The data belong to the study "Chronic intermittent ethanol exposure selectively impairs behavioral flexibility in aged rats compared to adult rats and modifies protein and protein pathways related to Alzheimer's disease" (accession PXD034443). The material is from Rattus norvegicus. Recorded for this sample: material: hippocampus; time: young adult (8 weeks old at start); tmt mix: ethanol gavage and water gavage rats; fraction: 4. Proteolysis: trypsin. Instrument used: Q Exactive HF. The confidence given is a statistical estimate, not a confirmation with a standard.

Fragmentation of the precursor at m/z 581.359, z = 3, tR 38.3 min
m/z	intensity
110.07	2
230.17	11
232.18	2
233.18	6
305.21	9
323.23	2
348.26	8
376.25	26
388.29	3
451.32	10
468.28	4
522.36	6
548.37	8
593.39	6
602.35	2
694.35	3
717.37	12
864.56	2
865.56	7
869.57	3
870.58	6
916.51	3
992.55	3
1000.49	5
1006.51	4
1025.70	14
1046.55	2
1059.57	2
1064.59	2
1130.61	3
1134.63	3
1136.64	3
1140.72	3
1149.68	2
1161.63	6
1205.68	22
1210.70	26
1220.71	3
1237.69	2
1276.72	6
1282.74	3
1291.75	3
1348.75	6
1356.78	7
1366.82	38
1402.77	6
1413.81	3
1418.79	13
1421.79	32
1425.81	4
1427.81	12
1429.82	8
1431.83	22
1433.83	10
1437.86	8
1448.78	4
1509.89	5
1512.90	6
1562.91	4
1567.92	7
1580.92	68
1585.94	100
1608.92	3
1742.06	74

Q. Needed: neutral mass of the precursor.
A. First m/z − 1.00728, then × 3: 1741.055 Da.

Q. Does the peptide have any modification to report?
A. Yes. Modification(s): a TMTpro tag on the N-terminus, a TMTpro tag on K5 and a TMTpro tag on K8.

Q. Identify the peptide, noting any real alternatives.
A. [TMTpro]-APEDK[TMTpro]AAK[TMTpro], probability 0.99

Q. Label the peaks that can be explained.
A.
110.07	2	n/a
230.17	11	n/a
232.18	2	n/a
233.18	6	n/a
305.21	9	intact tag
323.23	2	n/a
348.26	8	a1
376.25	26	b1
388.29	3	n/a
451.32	10	y1
468.28	4	n/a
522.36	6	y2
548.37	8	n/a
593.39	6	y3
602.35	2	b3
694.35	3	n/a
717.37	12	b4
864.56	2	n/a
865.56	7	n/a
869.57	3	n/a
870.58	6	n/a
916.51	3	n/a
992.55	3	n/a
1000.49	5	n/a
1006.51	4	n/a
1025.70	14	y4
1046.55	2	n/a
1059.57	2	n/a
1064.59	2	n/a
1130.61	3	n/a
1134.63	3	n/a
1136.64	3	n/a
1140.72	3	y5
1149.68	2	b5
1161.63	6	n/a
1205.68	22	n/a
1210.70	26	n/a
1220.71	3	b6
1237.69	2	n/a
1276.72	6	n/a
1282.74	3	n/a
1291.75	3	b7
1348.75	6	n/a
1356.78	7	n/a
1366.82	38	y7
1402.77	6	n/a
1413.81	3	n/a
1418.79	13	n/a
1421.79	32	n/a
1425.81	4	n/a
1427.81	12	n/a
1429.82	8	n/a
1431.83	22	n/a
1433.83	10	n/a
1437.86	8	n/a
1448.78	4	n/a
1509.89	5	n/a
1512.90	6	n/a
1562.91	4	n/a
1567.92	7	n/a
1580.92	68	n/a
1585.94	100	n/a
1608.92	3	n/a
1742.06	74	p